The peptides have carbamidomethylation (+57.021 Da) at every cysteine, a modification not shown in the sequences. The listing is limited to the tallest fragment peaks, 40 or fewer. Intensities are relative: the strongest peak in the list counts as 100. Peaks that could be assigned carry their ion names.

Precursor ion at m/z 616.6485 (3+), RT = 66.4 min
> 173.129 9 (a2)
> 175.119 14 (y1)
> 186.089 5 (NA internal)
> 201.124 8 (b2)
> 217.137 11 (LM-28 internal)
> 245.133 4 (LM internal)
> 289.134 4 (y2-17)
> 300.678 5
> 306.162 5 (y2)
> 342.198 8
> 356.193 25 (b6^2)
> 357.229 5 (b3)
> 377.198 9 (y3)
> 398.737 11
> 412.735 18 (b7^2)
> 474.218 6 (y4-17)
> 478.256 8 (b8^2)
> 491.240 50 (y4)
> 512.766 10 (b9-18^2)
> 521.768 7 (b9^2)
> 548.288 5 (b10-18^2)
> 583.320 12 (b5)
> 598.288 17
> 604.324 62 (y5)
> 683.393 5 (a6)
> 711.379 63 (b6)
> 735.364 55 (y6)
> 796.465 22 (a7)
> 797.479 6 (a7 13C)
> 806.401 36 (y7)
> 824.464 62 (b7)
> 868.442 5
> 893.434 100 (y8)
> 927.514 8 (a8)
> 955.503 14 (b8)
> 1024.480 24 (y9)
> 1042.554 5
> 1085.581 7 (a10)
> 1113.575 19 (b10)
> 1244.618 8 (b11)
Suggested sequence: ISRPEQLMSAMINAMR
Assignment confidence: 0.99
PTMs: none
Elemental formula: C76H134N24O23S3
Mass error: +1.1 ppm
Backbone bonds with an ion: 13 of 15
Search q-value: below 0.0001
Organism: Photorhabdus laumondii
Precursor neutral mass: 1846.924 Da

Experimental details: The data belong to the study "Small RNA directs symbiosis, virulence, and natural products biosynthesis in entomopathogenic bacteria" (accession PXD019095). The sample derives from Photorhabdus laumondii. Digest: trypsin. The instrument used was Q Exactive.